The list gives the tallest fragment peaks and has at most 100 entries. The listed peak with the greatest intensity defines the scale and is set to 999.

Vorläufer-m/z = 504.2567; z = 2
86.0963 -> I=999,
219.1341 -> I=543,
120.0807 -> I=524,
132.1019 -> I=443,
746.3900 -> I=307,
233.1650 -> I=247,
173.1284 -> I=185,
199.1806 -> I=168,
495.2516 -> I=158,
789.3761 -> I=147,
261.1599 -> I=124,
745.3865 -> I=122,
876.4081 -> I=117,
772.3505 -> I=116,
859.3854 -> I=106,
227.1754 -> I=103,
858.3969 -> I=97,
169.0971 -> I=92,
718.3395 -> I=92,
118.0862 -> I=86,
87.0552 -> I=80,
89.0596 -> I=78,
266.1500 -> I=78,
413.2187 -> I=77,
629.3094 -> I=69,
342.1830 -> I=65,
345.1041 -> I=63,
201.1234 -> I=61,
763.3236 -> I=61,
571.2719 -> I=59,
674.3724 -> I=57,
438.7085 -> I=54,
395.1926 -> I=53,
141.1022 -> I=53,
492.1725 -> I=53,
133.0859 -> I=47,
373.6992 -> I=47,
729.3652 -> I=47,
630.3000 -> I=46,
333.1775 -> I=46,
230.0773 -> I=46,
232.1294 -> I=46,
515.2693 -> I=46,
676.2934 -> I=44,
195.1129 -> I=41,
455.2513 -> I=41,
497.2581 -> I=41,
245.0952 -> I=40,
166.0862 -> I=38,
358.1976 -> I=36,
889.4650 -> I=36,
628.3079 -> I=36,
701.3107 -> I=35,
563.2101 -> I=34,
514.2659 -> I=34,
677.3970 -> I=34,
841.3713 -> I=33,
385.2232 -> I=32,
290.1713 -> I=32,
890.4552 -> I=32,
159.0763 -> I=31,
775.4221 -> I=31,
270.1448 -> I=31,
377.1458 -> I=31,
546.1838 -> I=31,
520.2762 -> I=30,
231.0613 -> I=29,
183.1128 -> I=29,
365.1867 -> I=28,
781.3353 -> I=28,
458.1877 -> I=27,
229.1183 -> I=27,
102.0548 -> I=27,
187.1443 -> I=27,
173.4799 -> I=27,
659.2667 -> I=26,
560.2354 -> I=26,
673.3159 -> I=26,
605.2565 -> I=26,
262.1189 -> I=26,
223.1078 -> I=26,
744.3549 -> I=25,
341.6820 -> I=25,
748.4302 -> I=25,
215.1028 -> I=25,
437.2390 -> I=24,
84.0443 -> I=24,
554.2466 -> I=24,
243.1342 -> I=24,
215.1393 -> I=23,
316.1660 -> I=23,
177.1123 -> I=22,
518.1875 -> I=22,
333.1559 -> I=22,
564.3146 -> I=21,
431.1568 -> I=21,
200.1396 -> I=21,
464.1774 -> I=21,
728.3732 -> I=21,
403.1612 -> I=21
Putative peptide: LLDDNFASI (confidence 99%)
PTMs: none | Formula: C45H70N10O16 | Calculated mass: 1006.4971 Da | Error: +1.7 ppm | Share of listed intensity explained: 56% | Neutral mass: 1006.499 Da | Order not fixed by the main ion series: D3-N5
Explained peaks: imm(L/I) (86.10) | imm(N) (87.06) | imm(F) (120.08) | y1 (132.10) | internal AS (159.08) | a2 (199.18) | y2-H2O (201.12) | y2 (219.13) | b2 (227.18) | internal LD (229.12) | internal DN (230.08) | internal DD (231.06) | internal NF (262.12) | y3 (290.17) | internal NFA (333.16) | internal DDN (345.10) | internal DNF (377.15) | y4 (437.24) | internal LDDN (458.19) | internal DDNF (492.17) | prec-H2O^2 (495.25) | b5-NH3 (554.25) | b5 (571.27) | b6-NH3 (701.31) | b6 (718.34) | y7-H2O (763.32) | b7-NH3 (772.35) | y7 (781.34) | b7 (789.38) | b8-H2O (858.40) | b8-NH3 (859.39) | b8 (876.41)

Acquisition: This sample is of Homo sapiens origin. Conditions of this sample: run type: fraction series; strain: SK-N-MC expressing HLA-A*02:01; material: cells; health: Ewing sarcoma; treatment: interferon gamma; dose: 100 IU/mL; time: 24 h; extract: HLA class I peptides (bb7.2 immunoprecipitation); fraction: 5. Sample preparation did not include digestion with a protease. Instrument: Orbitrap Fusion; fragmentation: HCD.